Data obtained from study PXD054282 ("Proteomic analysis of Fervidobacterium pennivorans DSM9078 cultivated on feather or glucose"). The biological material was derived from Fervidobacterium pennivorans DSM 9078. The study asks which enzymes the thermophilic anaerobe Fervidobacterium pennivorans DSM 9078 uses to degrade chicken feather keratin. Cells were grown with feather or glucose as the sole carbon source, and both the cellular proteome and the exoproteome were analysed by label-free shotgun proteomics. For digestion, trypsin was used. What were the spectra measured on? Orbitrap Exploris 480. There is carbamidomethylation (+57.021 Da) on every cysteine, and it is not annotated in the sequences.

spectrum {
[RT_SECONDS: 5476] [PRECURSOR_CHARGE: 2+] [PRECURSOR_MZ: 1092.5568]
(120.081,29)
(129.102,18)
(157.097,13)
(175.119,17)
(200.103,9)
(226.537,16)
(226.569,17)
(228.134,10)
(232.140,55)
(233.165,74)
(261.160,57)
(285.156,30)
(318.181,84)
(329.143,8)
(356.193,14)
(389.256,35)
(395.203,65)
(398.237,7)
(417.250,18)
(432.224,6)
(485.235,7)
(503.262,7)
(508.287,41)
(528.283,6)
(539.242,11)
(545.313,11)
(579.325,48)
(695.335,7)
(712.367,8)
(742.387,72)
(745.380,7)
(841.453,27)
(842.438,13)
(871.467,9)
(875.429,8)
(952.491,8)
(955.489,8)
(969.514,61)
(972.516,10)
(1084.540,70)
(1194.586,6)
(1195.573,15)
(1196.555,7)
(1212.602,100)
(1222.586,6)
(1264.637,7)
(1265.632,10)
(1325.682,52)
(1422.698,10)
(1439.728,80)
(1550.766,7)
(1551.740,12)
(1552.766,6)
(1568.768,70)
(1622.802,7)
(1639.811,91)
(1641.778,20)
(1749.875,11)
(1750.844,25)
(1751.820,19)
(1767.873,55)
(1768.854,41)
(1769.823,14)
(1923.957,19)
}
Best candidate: FIGVQAENLQDQVYALYGR
Match confidence: 0.99
Theoretical neutral mass: 2183.1011 Da | Precursor mass error: -0.9 ppm | Share of listed intensity explained: 86% | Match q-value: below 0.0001 | Taxon: Fervidobacterium pennivorans | Cleavage: one end was not made by the enzyme | Residues whose order the peaks leave open: F1-I2
Identified fragments: 120.081 (immonium F); 129.102 (GV-CO internal); 157.097 (GV internal); 175.119 (y1); 200.103 (QA internal); 228.134 (VQ internal); 232.140 (y2); 233.165 (a2); 261.160 (b2); 285.156 (GVQ internal); 318.181 (b3); 329.143 (QAE internal); 356.193 (NLQ internal); 389.256 (a4); 395.203 (y3); 398.237 (IGVQ internal); 417.250 (b4); 485.235 (ENLQ internal); 508.287 (y4); 528.283 (b5-NH3); 545.313 (b5); 579.325 (y5); 742.387 (y6); 745.380 (b7); 841.453 (y7); 875.429 (y15-H2O^2); 952.491 (y8-NH3); 955.489 (b9-NH3); 969.514 (y8); 972.516 (b9); 1084.540 (y9); 1194.586 (y10-H2O); 1195.573 (y10-NH3); 1212.602 (y10); 1325.682 (y11); 1422.698 (y12-NH3); 1439.728 (y12); 1550.766 (y13-H2O); 1551.740 (y13-NH3); 1568.768 (y13); 1639.811 (y14); 1750.844 (y15-NH3); 1767.873 (y15); 1923.957 (y17)